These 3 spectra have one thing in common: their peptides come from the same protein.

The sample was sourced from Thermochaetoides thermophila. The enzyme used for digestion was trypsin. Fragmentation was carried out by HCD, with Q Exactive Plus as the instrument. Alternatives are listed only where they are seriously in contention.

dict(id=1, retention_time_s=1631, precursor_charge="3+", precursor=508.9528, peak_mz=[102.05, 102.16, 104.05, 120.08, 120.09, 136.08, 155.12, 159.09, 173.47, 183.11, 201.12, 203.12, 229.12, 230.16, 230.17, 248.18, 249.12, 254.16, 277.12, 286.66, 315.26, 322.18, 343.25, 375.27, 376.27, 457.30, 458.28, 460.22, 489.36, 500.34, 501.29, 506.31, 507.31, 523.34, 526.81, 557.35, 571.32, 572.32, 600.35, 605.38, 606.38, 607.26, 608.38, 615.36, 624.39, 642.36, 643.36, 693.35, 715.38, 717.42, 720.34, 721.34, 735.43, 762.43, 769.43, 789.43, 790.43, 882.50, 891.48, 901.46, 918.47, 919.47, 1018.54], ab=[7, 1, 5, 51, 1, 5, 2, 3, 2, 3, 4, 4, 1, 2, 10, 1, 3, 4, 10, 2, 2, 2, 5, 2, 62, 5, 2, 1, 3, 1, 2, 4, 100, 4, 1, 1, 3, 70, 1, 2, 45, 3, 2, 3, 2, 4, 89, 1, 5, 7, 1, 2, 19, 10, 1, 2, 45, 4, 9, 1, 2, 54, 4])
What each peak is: y1 +K[TMT6plex] 376.27 | y2 +M 507.31 | y2^2+ 254.16 | y3 +V 606.38 | y4 +E 735.43 | y5 +F 882.50 | b1 +[TMT6plex]-I 343.25 | b2 +N 457.30 | b3 +D 572.32 | b4 +A 643.36 | b5 +F 790.43 | b6 +E 919.47 | b7 +V 1018.54 | y4-H2O 717.42 | b6-H2O 901.46 | a1 315.26 | a4 615.36 | a5 762.43 | a6 891.48 | int(EV-CO) 201.12 | int(EV) 229.12 | int(FE-CO) 249.12 | int(FE) 277.12 | immonium E 102.05 | immonium M 104.05 | immonium F 120.08 | cleaved tag 230.17
Top hit: [TMT6plex]-INDAFEVMK[TMT6plex] (99%)

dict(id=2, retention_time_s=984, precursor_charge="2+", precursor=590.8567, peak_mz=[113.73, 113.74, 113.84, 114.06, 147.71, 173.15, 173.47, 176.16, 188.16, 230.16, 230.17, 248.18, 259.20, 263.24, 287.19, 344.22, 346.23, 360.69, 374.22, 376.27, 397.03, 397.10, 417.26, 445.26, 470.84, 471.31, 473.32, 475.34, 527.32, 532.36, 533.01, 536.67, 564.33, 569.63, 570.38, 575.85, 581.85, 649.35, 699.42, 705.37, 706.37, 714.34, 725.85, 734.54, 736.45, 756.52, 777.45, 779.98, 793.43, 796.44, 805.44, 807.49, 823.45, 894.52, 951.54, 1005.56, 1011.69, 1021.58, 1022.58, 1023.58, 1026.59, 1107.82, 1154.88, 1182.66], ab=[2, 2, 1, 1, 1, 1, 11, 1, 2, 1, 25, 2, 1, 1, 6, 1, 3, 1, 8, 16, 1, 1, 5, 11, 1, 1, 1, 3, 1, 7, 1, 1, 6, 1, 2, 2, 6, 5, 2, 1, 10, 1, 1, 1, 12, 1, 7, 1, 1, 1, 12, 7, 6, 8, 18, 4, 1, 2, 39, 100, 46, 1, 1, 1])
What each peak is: y1 +K[TMT6plex] 376.27 | y2 +V 475.34 | y3 +G 532.36 | y5 +FG 736.45 | y6 +A 807.49 | y7 +S 894.52 | b1 +[TMT6plex]-G 287.19 | b2 +S 374.22 | b3 +A 445.26 | b5 +FG 649.35 | b6 +G 706.37 | b7 +V 805.44 | a1 259.20 | a2 346.23 | a3 417.26 | a7 777.45 | precursor-H2O^2+ 581.85 | cleaved tag 230.17
Top hit: [TMT6plex]-GSAFGGVK[TMT6plex] (99%)

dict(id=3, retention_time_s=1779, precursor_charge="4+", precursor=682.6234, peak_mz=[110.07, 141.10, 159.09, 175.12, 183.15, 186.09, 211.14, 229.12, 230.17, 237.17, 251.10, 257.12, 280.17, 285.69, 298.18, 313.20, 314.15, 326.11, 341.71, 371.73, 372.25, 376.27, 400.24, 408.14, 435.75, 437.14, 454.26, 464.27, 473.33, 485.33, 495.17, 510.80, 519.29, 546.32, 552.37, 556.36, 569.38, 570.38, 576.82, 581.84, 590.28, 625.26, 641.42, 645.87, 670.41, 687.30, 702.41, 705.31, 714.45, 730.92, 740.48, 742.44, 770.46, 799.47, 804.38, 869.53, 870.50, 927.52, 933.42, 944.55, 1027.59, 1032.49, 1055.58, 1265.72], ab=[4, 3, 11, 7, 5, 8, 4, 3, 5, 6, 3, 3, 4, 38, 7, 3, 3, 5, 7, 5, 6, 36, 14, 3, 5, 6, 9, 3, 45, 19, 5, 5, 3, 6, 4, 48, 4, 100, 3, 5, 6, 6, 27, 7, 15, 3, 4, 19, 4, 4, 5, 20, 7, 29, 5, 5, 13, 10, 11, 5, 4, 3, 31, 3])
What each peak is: y1 +K[TMT6plex] 376.27 | y2 +P 473.33 | y2^2+ 237.17 | y3 +P 570.38 | y3^2+ 285.69 | y4 +A 641.42 | y5 +V 740.48 | y6 +E 869.53 | b2 +[TMT6plex]-AA 372.25 | b3 +I 485.33 | b4 +A 556.36 | b5 +W 742.44 | b6 +G 799.47 | b7 +A 870.50 | b8 +G 927.52 | b9 +Q 1055.58 | b11 +PL 1265.72 | y3-H2O 552.37 | a5 714.45 | a9 1027.59 | int(PL-CO) 183.15 | int(GQ) 186.09 | int(PL) 211.14 | int(VE) 229.12 | int(SY) 251.10 | int(AGQ) 257.12 | int(PLS-H2O) 280.17 | int(PLS) 298.18 | int(GAGQ) 314.15 | int(YED) 408.14 | int(SYED) 495.17 | int(PLSYE) 590.28 | int(PLSYED) 705.31 | immonium W 159.09 | cleaved tag 230.17
Top hit: [TMT6plex]-AAIAWGAGQPLSYEDVEVAPPK[TMT6plex] (99%)

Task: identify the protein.
S-(hydroxymethyl)glutathione dehydrogenase (CTHT_0052630, G0SDQ6, Chaetomium thermophilum).

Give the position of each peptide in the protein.
AAIAWGAGQPLSYEDVEVAPPK (15-36), GSAFGGVK (323-330), INDAFEVMK (362-370).

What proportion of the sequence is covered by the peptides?
39 out of 384 residues (10%).